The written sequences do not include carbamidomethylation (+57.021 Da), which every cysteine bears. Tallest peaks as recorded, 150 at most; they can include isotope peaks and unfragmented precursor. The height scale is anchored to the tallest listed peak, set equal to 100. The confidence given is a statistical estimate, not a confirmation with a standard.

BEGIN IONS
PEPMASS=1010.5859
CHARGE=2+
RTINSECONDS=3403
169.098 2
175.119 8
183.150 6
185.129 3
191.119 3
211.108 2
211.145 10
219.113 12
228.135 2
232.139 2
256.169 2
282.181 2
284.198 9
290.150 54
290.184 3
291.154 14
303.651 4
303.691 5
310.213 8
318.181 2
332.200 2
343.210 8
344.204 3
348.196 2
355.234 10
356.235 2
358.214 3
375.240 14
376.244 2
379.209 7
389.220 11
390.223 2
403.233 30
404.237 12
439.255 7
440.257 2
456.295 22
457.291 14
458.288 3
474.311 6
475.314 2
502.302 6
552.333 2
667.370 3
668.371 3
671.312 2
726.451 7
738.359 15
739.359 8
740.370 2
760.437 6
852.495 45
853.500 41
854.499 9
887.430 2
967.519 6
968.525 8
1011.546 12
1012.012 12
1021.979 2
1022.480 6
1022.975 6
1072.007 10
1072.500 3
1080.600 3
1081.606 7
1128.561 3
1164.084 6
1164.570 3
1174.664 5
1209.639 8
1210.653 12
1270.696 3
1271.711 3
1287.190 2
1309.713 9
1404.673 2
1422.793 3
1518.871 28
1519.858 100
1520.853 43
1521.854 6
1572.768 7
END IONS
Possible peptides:
1. AFALVPLVEIDPALDIPAR [0.99]
Modifications: none | Elemental formula: C95H154N22O26 | Monoisotopic mass: 2019.1405 Da | Mass error: +8.3 ppm | Backbone bonds with an ion: 11 of 18 | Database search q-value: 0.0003 | Protein match: 2-amino-4-hydroxy-6-hydroxymethyldihydropteridine pyrophosphokinase (VL15_02440, A0A0J5XDH1) | Location: 121-139 | Measured neutral mass: 2019.157 Da | Residues whose order the peaks leave open: A1-F2, P6-V8, P12-D15, P17-A18
Interpreted peaks:
- 175.119: y1+
- 343.210: y3+
- 456.295: y4+
- 852.495: y8+
- 967.519: y9+
- 1080.600: y10+
- 1209.639: y11+
- 1518.871: y14+
- 219.113: b2+
- 290.150: b3+
- 403.233: b4+
- 502.302: b5+
- 667.370: y6-NH3+
- 191.119: a2+
- 375.240: a4+
- 474.311: a5+
- 282.181: int(PAL)
- 284.198: int(ALV)
- 310.213: int(LVP)
- 439.255: int(PLVE)
- 291.154: b3+ iso1
- 376.244: a4+ iso1
- 404.237: b4+ iso1
- 440.257: int(PLVE) iso1
- 475.314: a5+ iso1
- 853.500: y8+ iso1
- 854.499: y8+ iso2

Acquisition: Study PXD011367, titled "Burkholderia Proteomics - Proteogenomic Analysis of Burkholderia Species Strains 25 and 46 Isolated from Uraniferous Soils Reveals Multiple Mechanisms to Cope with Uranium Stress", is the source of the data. Derived from Burkholderia sp. H5.7(2011). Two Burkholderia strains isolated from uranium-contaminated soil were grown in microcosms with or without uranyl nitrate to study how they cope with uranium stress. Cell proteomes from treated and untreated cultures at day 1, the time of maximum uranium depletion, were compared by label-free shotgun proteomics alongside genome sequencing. The sample: strain: SRS-46; genome: SAMN08567954; material: cells; treatment: untreated (no uranium); dose: 0 µM uranium; time: 1 day; medium: 4 M medium with 0.04% yeast extract. enzyme=trypsin. The instrument in this experiment was Q Exactive.